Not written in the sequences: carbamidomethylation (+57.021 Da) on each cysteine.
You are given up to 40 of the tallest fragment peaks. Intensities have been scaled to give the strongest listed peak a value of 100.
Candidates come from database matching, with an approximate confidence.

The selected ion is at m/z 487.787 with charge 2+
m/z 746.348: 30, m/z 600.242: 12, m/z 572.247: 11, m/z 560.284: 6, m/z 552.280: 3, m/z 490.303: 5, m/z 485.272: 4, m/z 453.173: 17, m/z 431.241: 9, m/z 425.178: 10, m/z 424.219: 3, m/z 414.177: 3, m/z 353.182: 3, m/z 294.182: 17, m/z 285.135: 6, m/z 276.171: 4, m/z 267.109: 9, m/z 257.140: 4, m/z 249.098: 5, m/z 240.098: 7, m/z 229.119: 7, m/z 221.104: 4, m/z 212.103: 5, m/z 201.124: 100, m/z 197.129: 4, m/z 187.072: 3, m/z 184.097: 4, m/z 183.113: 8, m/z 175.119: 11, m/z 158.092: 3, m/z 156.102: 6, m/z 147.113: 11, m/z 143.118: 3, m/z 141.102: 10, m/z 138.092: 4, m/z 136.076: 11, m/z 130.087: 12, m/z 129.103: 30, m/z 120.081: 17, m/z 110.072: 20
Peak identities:
- 120.081: imm(F)
- 129.103: y1-H2O
- 130.087: y1-NH3
- 147.113: y1
- 276.171: y2-H2O
- 294.182: y2
- 485.272: b5
- 490.303: y4
Likeliest peptide: KGEAVPVFK
Certainty: 90%
Other contenders: none in contention
Mods: none
Explained intensity: 23%
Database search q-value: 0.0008
Protein: BBSome complex member BBS7 (Bbs7, Q8K2G4)
Protein positions: 51-59
Observed mass: 973.559 Da

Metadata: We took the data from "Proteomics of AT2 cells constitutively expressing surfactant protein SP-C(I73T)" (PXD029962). The sample derives from Mus musculus. Experimental condition: strain: C57BL/6J; material: isolated lung alveolar type 2 cells; genotype: Sftpc I73T knock-in (I73T/CreERT). Digestion enzyme: trypsin. Fragmentation: HCD; instrument: Q Exactive HF.